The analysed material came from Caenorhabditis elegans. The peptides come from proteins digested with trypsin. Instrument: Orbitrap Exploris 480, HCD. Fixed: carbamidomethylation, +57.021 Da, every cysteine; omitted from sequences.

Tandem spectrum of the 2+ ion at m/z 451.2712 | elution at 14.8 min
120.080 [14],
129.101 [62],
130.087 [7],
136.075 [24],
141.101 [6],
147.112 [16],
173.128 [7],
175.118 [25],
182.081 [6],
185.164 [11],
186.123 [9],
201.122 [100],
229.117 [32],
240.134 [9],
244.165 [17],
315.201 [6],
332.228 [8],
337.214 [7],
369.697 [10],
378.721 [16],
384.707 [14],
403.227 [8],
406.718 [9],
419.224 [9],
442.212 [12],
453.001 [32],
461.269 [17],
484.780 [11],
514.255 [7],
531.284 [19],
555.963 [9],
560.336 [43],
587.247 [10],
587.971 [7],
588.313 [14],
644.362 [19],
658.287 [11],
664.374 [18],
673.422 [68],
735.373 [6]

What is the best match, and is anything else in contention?
DIIVEGKK
Confidence in the match: 99%

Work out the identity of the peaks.
a2 = 201.122 | y6 = 673.422 | y1-H2O = 129.101 | y5 = 560.336 | b2 = 229.117 | y4 = 461.269 | y1 = 147.112 | int GK = 186.123 | y3 = 332.228 | y6²⁺ = 337.214 | y1-NH3 = 130.087 | y3-NH3 = 315.201

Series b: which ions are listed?
b2.

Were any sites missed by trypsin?
1 in total, after K7.